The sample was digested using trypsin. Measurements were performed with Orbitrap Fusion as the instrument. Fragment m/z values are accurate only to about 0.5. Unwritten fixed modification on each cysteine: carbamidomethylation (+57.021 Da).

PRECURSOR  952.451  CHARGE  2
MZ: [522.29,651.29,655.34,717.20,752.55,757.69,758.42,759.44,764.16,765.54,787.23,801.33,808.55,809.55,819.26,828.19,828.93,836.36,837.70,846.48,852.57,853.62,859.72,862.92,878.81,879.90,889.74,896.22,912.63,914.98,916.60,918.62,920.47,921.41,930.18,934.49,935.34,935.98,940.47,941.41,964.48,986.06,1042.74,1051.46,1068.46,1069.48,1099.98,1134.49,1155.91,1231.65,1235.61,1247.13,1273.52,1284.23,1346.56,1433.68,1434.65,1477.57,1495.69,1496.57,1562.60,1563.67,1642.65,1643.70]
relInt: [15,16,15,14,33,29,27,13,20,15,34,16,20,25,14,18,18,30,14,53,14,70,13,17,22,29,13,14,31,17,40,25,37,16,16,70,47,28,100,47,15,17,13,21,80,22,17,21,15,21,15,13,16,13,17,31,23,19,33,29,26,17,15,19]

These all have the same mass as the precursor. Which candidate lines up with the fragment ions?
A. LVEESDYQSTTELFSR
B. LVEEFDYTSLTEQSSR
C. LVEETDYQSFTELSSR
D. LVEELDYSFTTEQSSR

A: LVEESDYQSTTELFSR.

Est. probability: 99%
Explained peaks: 522.29 is y4 | 651.29 is y5 | 752.55 is y6 | 853.62 is y7 | 940.47 is y8 | 1068.46 is y9 | 1231.65 is y10 | 1346.56 is y11 | 1433.68 is y12 | 1562.60 is y13 | 846.48 is y14++ | 836.36 is b7 | 964.48 is b8 | 1051.46 is b9 | 1495.69 is b13 | 1642.65 is b14 | 655.34 is b6-H2O | 1134.49 is b10-H2O | 1235.61 is b11-H2O | 1477.57 is b13-H2O | 941.41 is y8 M+1 | 1069.48 is y9 M+1 | 1434.65 is y12 M+1 | 1496.57 is b13 M+1 | 1563.67 is y13 M+1